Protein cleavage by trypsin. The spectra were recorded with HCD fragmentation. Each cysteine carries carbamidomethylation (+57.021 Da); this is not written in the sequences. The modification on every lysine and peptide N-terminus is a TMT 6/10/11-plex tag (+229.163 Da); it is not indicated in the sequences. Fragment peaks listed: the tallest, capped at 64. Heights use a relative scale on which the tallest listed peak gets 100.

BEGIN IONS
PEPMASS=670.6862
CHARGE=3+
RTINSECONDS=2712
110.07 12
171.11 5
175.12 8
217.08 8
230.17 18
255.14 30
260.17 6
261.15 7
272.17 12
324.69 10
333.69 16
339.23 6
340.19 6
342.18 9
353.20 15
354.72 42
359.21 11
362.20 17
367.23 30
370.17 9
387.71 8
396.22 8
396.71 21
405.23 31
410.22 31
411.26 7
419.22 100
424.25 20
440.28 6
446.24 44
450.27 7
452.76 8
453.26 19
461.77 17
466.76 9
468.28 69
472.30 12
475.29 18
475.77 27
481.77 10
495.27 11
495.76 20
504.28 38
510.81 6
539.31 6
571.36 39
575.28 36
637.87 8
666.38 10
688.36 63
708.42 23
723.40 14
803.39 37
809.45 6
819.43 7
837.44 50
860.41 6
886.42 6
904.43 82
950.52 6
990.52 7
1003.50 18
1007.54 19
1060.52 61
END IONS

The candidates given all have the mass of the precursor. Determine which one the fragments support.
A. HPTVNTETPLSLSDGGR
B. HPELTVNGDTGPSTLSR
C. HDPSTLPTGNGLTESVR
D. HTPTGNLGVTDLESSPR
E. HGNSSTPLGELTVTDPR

D, namely HTPTGNLGVTDLESSPR. Matched b and y ions by option: 2 for A, 2 for B, 2 for C, 22 for D and 5 for E.

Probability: 0.99
Ion assignments: [(110.07, "immonium H"), (171.11, "int. LG"), (175.12, "y1"), (217.08, "int. TD"), (230.17, "whole tag"), (255.14, "y2-NH3"), (272.17, "y2"), (324.69, "b4-H2O^2"), (333.69, "b4^2"), (339.23, "a1"), (342.18, "y3-NH3"), (353.20, "b5-H2O^2"), (359.21, "y3"), (362.20, "b5^2"), (367.23, "b1"), (370.17, "int. PTGN"), (410.22, "b6-H2O^2"), (419.22, "b6^2"), (440.28, "a2"), (446.24, "y4"), (450.27, "b2-H2O"), (466.76, "b7-H2O^2"), (468.28, "b2"), (475.77, "b7^2"), (495.27, "b8-H2O^2"), (495.76, "b8-NH3^2"), (504.28, "b8^2"), (575.28, "y5"), (666.38, "b4"), (688.36, "y6"), (723.40, "b5"), (803.39, "y7"), (809.45, "a6"), (819.43, "b6-H2O"), (837.44, "b6"), (886.42, "y8-H2O"), (904.43, "y8"), (950.52, "b7"), (990.52, "b8-NH3"), (1003.50, "y9"), (1007.54, "b8"), (1060.52, "y10")]